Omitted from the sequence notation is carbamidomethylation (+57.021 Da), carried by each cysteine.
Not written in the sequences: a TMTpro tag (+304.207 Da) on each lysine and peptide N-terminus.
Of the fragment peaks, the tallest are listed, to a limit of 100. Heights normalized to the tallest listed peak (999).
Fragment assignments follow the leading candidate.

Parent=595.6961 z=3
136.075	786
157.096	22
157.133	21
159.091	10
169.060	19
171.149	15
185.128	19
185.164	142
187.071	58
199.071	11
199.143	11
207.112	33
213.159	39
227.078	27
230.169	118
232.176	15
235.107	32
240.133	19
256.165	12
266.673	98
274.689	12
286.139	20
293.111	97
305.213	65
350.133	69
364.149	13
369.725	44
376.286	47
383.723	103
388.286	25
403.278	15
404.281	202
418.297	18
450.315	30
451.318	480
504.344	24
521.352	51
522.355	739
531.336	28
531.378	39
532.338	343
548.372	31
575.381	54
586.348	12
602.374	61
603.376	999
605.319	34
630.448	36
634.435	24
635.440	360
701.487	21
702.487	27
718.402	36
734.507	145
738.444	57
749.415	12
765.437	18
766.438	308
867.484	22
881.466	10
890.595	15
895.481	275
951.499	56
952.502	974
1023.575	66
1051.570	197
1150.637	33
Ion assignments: Y immonium = 136.075 | int. GV = 157.096 | int. IA-CO = 157.133 | int. EG-H2O = 169.060 | int. VV-CO = 171.149 | int. IA = 185.128 | int. VI-CO = 185.164 | int. EG = 187.071 | int. VV = 199.143 | int. AY-CO = 207.112 | int. VI = 213.159 | int. AY = 235.107 | int. GVV = 256.165 | int. EGV = 286.139 | int. YE = 293.111 | whole tag = 305.213 | int. YEG = 350.133 | int. AYE = 364.149 | a1 = 376.286 | b1 = 404.281 | y1 = 451.318 | a2 = 504.344 | y2 = 522.355 | b2 = 532.338 | a3 = 575.381 | b3-NH3 = 586.348 | b3 = 603.376 | y3 = 635.440 | y4 = 734.507 | a4 = 738.444 | b4-NH3 = 749.415 | b4 = 766.438 | a5 = 867.484 | y6 = 890.595 | b5 = 895.481 | b6 = 952.502 | a7 = 1023.575 | b7 = 1051.570 | b8 = 1150.637
Best hit: VQAYEGVVIAK
Confidence: firm
PTMs: only the fixed ones
Precursor mass error: -1.6 ppm
Share of listed intensity explained: 87%
Cleavages seen: 10 of 10

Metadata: Protease used: trypsin. Instrument for these spectra: Orbitrap Exploris 480. Fragment m/z values are singly charged equivalents where a charge could be assigned, and as recorded otherwise.